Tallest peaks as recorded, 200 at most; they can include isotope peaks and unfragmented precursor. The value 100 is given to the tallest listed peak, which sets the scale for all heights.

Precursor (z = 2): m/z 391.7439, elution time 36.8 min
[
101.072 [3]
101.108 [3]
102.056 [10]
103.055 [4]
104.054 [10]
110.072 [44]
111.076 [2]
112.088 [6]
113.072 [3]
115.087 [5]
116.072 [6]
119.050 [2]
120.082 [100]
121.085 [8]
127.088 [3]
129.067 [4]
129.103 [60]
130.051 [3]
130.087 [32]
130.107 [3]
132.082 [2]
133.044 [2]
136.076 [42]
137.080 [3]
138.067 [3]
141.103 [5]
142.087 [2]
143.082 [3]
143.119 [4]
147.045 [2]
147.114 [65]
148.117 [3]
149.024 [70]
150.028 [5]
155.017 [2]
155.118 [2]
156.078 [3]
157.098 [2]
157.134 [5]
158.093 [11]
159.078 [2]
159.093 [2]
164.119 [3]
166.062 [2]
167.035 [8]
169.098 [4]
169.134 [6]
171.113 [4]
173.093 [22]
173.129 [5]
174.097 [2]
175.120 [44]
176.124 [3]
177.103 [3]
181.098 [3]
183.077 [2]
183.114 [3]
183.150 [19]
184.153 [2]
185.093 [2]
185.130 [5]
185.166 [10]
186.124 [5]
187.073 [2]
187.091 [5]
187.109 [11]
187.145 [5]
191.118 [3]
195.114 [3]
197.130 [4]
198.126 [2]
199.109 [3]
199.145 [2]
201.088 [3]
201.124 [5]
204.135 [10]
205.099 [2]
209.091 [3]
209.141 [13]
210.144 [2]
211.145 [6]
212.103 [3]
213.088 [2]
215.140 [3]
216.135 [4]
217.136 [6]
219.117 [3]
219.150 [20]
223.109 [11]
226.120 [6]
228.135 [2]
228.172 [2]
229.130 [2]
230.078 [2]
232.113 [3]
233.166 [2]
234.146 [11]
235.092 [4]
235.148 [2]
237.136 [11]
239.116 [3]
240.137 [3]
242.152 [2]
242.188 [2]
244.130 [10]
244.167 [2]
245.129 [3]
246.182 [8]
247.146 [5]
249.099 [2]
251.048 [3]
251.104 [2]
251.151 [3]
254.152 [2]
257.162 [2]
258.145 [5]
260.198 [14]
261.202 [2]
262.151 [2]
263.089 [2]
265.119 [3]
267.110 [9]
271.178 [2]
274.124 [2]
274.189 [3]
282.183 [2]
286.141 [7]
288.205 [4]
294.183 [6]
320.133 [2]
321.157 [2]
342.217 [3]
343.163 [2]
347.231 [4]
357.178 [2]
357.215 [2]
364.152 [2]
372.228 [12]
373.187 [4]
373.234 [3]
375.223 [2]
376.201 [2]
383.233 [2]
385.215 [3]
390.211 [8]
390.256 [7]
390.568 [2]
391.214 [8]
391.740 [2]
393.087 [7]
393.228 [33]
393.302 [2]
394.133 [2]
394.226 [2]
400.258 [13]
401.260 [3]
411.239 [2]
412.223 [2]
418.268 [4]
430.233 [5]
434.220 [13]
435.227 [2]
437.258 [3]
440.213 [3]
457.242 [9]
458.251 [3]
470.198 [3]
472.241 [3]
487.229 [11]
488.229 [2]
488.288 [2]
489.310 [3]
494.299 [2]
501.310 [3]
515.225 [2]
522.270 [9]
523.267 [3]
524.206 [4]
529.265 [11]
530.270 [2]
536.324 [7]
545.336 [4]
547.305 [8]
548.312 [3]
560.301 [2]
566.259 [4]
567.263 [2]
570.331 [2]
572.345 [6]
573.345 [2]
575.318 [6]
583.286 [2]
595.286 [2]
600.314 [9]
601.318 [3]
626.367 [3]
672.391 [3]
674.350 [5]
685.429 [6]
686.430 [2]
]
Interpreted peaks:
| m/z | ion |
|---|---|
| 147.114 | y1 |
| 129.103 | y1-H2O |
| 130.087 | y1-NH3 |
| 183.150 | a2 |
| 400.258 | y4 |
| 187.109 | y2-NH3 |
| 204.135 | y2 |
| 572.345 | y6 |
| 211.145 | b2 |
| 685.429 | y7 |
| 186.124 | y2-H2O |
| 130.107 | y1-H2O 13C |
| 148.117 | y1 13C |
| 101.108 | K immonium |
| 401.260 | y4 13C |
| 501.310 | y5 |
| 573.345 | y6 13C |
| 282.183 | b3 |
| 383.233 | b4 |
| 686.430 | y7 13C |
| 184.153 | a2 13C |
| 242.152 | y5-H2O++ |
Proposed peptide: PLATPVGK - secure, 98%
PTMs: none; Elemental formula: C36H63N9O10; Backbone bonds with an ion: 6 of 7; Protein: Isocitrate dehydrogenase [NAD] subunit 2, mitochondrial (IDH2, A0A1D8PGS5); Residues: 103-110; Specificity: one end was not made by the enzyme; Order not shown by the fragments: P5-V6

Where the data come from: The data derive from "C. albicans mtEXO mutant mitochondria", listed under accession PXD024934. organism=Candida albicans. Sample conditions: material: isolated mitochondria; extract: FASP trypsin digest. The protein sample was treated with trypsin for digestion. Fragmentation was carried out by HCD, with LTQ Orbitrap Elite as the instrument.